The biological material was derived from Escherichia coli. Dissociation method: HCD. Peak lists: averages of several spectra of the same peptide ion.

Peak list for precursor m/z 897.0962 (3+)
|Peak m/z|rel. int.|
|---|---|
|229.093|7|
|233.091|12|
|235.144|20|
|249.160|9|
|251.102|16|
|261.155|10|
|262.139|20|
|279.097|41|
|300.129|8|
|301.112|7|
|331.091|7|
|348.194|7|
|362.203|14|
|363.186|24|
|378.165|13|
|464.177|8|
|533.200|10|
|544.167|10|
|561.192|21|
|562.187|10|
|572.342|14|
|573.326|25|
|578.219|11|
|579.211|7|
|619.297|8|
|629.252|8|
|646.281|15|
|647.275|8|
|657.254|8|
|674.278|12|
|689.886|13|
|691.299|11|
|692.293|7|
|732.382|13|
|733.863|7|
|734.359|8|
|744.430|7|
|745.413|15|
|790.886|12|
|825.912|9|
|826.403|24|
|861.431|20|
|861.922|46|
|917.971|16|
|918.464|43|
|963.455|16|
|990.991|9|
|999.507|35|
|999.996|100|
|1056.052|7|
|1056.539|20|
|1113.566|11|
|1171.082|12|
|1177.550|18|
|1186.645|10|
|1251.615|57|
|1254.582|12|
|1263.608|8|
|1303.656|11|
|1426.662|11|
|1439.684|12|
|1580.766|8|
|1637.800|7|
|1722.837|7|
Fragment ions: 262.139 y2+ +N(deam)K, 363.186 y3+ +T, 573.326 y5+ +PI, 745.413 y7+ +AT, 1303.656 y12+, 733.863 y13++ +Y, 1580.766 y14+ +N, 790.886 y14++, 826.403 y15++ +A, 1722.837 y16+ +A, 861.922 y16++, 918.464 y17++ +L, 999.996 y18++ +Y, 1056.539 y19++ +I, 1113.566 y20++ +N, 1263.608 y23++ +DAN, 279.097 b2+ +YD, 464.177 b4+ +AN, 578.219 b5+ +N, 691.299 b6+ +I, 999.507 y9-NH3+, 990.991 y18-H2O++, 561.192 b5-NH3+, 674.278 b6-NH3+, 251.102 a2+, 229.093 internal NN, 300.129 internal ANN, 301.112 internal DAN, 348.194 internal YLA, 562.187 b5-NH3+ isotope, 692.293 b6+ isotope, 734.359 y13++ isotope
Proposed sequence: YDANNIYLAANYGETRN(deam)ATPITN(deam)K [firm]
Modified residues: deamidation on N17 and deamidation on N23 | Elemental formula: C117H177N31O42 | From protein: Outer membrane porin F (ompF, P02931) | Residues: 242-265 | Taxon: Escherichia coli